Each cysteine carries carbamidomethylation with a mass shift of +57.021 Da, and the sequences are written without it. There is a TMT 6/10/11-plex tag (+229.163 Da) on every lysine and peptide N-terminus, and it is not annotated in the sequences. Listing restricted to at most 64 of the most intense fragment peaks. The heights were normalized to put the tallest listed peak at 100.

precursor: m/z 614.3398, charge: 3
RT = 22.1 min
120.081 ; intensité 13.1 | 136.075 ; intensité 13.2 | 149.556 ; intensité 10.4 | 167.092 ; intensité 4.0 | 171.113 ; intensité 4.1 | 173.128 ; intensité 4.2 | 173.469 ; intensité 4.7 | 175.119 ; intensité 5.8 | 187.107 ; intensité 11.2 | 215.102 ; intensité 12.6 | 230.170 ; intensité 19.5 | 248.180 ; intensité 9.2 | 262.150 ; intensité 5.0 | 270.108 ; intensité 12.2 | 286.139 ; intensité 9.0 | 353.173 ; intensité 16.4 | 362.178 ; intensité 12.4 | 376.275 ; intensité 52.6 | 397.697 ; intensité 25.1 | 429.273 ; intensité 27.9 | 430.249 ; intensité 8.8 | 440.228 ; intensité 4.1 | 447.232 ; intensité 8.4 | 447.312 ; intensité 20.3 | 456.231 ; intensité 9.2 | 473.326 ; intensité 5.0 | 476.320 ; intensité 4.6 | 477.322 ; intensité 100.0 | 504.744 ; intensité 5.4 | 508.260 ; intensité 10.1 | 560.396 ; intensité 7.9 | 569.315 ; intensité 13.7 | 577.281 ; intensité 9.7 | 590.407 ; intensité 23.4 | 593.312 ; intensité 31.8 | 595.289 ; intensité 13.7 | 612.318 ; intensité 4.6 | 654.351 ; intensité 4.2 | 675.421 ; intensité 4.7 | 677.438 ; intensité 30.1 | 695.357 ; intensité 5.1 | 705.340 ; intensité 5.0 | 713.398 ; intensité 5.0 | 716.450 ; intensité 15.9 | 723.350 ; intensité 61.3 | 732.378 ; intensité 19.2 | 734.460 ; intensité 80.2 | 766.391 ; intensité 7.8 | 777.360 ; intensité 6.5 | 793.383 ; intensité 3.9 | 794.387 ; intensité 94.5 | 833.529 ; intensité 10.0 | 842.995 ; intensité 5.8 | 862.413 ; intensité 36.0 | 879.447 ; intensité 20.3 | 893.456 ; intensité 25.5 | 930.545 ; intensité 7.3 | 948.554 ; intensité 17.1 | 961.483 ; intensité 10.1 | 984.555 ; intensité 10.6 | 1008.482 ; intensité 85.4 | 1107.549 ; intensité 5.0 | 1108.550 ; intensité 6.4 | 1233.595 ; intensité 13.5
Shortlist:
1. DYSQAVDVGSLTK (near certain, 99%)
Formula: C75[13C]8H135N17[15N]2O27; Error: -0.4 ppm; Share of listed intensity explained: 66%; From protein: Heterokaryon incompatibility protein HET-C-like protein (CTHT_0006940, G0RYJ7); Protein's organism: Chaetomium thermophilum; Order not fixed by the main ion series: D1-Y2
Peak labels: {"imm(Y)": 136.075, "int(AV)": 171.113, "int(VD-CO)": 187.107, "int(VD)": 215.102, "tag ion": 230.170, "int(AVD)": 286.139, "y1": 376.275, "y2": 477.322, "b2": 508.260, "b3-H2O": 577.281, "y3": 590.407, "b3": 595.289, "y4": 677.438, "a4": 695.357, "b4-H2O": 705.340, "y5-H2O": 716.450, "b4": 723.350, "y5": 734.460, "a5": 766.391, "b5-NH3": 777.360, "b5": 794.387, "y6": 833.529, "b6": 893.456, "y7-H2O": 930.545, "y7": 948.554, "b7": 1008.482, "b8": 1107.549, "b8 M+1": 1108.550, "b10-H2O": 1233.595}

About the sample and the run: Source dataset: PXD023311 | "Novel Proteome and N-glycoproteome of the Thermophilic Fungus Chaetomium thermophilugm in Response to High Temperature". Biological source: Thermochaetoides thermophila. Sample conditions: strain: CGMCC 3.17990; material: mycelium; medium: CCM medium; time: 3 days growth; temperature: 30, 50 and 55 °C mixed in one TMT set; fraction: 18. The protease here was trypsin. The instrument was Q Exactive Plus, and the fragmentation method was HCD.